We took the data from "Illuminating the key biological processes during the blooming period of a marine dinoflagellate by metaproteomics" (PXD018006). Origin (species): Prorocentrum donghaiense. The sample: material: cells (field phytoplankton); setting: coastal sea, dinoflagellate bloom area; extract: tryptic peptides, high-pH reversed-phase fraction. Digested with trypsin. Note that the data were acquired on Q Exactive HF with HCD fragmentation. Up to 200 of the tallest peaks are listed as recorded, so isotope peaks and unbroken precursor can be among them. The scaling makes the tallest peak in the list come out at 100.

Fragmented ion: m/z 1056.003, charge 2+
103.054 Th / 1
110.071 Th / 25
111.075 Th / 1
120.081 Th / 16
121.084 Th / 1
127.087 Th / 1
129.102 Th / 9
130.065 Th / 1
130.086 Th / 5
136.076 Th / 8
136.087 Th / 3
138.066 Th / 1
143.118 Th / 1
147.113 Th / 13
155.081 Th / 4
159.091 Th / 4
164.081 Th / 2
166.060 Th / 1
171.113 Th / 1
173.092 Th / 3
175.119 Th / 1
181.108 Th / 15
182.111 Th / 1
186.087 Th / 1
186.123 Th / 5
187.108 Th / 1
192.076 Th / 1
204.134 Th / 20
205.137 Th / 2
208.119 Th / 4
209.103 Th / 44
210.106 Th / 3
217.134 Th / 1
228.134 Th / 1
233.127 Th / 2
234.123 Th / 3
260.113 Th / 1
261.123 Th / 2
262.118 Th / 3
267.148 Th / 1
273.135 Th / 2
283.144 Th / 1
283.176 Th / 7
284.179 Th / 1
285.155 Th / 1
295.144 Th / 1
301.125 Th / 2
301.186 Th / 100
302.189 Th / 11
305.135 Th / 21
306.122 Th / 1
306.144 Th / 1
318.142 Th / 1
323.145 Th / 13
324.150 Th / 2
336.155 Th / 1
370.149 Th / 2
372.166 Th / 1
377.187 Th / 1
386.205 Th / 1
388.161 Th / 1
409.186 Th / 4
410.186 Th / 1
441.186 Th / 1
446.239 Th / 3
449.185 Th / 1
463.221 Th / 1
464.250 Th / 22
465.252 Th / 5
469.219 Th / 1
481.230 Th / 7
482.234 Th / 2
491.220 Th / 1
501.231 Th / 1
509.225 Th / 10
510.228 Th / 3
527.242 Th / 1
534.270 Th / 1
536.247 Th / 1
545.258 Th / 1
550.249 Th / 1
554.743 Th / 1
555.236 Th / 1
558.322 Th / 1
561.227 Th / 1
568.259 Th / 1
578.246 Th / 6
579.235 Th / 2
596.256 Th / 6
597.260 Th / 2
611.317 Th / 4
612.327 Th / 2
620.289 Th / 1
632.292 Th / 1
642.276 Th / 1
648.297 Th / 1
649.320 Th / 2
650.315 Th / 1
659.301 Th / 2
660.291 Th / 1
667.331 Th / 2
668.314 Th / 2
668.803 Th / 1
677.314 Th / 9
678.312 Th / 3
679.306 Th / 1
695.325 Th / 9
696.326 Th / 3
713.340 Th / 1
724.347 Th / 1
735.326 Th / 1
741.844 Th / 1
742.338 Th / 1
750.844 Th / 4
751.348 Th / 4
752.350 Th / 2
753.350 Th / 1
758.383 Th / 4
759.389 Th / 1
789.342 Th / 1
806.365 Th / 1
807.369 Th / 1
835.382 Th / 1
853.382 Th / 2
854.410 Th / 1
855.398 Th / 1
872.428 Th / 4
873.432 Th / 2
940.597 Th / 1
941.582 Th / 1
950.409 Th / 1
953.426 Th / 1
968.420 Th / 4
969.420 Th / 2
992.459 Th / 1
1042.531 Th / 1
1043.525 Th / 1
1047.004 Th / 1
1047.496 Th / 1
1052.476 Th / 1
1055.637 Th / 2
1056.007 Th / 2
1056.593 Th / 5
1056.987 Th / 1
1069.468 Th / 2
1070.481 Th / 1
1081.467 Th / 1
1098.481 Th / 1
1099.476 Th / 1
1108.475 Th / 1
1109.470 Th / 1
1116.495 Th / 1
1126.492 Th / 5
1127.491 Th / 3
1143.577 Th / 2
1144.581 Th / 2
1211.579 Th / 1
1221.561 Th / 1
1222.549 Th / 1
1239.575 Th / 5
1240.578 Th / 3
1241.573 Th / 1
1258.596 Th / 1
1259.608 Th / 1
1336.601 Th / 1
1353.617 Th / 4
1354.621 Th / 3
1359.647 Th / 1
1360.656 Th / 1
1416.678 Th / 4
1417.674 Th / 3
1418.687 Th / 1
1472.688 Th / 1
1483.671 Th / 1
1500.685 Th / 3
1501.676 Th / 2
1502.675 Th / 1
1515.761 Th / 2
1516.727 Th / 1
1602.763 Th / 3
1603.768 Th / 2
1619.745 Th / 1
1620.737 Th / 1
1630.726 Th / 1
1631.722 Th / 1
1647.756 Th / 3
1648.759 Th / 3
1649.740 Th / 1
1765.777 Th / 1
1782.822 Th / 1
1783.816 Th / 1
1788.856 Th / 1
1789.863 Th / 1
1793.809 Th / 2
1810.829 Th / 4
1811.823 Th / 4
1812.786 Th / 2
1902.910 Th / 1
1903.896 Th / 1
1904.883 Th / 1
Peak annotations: H immonium (110.071) | H immonium M+1 (111.075) | F immonium (120.081) | F immonium M+1 (121.084) | int(PG-CO) (127.087) | y(1)-H2O (129.102) | y(1)-NH3 (130.086) | Y immonium (136.076) | int(GI-CO) (143.118) | y(1) (147.113) | int(PG) (155.081) | W immonium (159.091) | int(GI) (171.113) | a(2) (181.108) | a(2) M+1 (182.111) | int(AN) (186.087) | y(2)-H2O (186.123) | y(2)-NH3 (187.108) | y(2) (204.134) | y(2) M+1 (205.137) | b(2) (209.103) | b(2) M+1 (210.106) | int(IN) (228.134) | int(YP-CO) (233.127) | int(NF-CO) (234.123) | int(YP) (261.123) | int(NF) (262.118) | int(FF-CO) (267.148) | y(3)-H2O (283.176) | y(3)-H2O M+1 (284.179) | int(GIN) (285.155) | int(FF) (295.144) | y(3) (301.186) | y(3) M+1 (302.189) | b(3)-H2O (305.135) | b(3)-NH3 (306.122) | int(YPG) (318.142) | b(3) (323.145) | b(3) M+1 (324.150) | int(NWS-H2O) (370.149) | int(ANW) (372.166) | int(TGIN) (386.205) | int(NWS) (388.161) | int(NFF) (409.186) | int(NFF) M+1 (410.186) | y(4)-H2O (446.239) | y(4) (464.250) | y(4) M+1 (465.252) | a(4) (481.230) | a(4) M+1 (482.234) | b(4) (509.225) | b(4) M+1 (510.228) | b(11)-H2O(2+) (554.743) | b(11)-NH3(2+) (555.236) | a(5) (568.259) | b(5)-H2O (578.246) | b(5)-NH3 (579.235) | b(5) (596.256) | b(5) M+1 (597.260) | y(5) (611.317) | b(12)(2+) (620.289) | a(6) (667.331) | b(13)-NH3(2+) (668.803) | b(13)(2+) (677.314) | b(6) (695.325) | b(6) M+1 (696.326) | b(7)-NH3 (735.326) | b(14)-H2O(2+) (741.844) | b(14)-NH3(2+) (742.338) | b(14)(2+) (750.844) | b(14)(2+) M+1 (751.348) | y(6) (758.383) | y(6) M+1 (759.389) | b(8)-H2O (835.382) | y(7)-NH3 (855.398) | y(7) (872.428) | y(7) M+1 (873.432) | b(9)-H2O (950.409) | b(9) (968.420) | b(9) M+1 (969.420) | y(9) (1042.531) | y(9) M+1 (1043.525) | prec-H2O(2+) (1047.004) | prec-NH3(2+) (1047.496) | prec(2+) (1056.007) | b(10) (1069.468) | b(10) M+1 (1070.481) | b(11)-H2O (1108.475) | b(11)-H2O M+1 (1109.470) | b(11) (1126.492) | b(11) M+1 (1127.491) | y(10) (1143.577) | y(10) M+1 (1144.581) | a(12) (1211.579) | b(12)-H2O (1221.561) | b(12)-NH3 (1222.549) | b(12) (1239.575) | b(12) M+1 (1240.578) | b(12) M+2 (1241.573) | b(13)-NH3 (1336.601) | b(13) (1353.617) | b(13) M+1 (1354.621) | y(12) (1359.647) | y(12) M+1 (1360.656) | y(13) (1416.678) | y(13) M+1 (1417.674) | y(13) M+2 (1418.687) | a(14) (1472.688) | b(14)-NH3 (1483.671) | b(14) (1500.685) | b(14) M+1 (1501.676) | b(14) M+2 (1502.675) | y(15) (1602.763) | y(15) M+1 (1603.768) | b(15)-NH3 (1630.726) | b(15)-NH3 M+1 (1631.722) | b(15) (1647.756) | b(15) M+1 (1648.759) | a(16) (1782.822) | a(16) M+1 (1783.816) | y(16) (1788.856) | y(16) M+1 (1789.863) | b(16) (1810.829) | b(16) M+1 (1811.823) | y(17) (1902.910)
Best hit: HANWSVGTDTGINFFYPGK (99%)
Mods: none; Theoretical neutral mass: 2109.9908 Da; Bond coverage: 16 of 18; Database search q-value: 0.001; Order taken from the database: H1-A2, T8-D9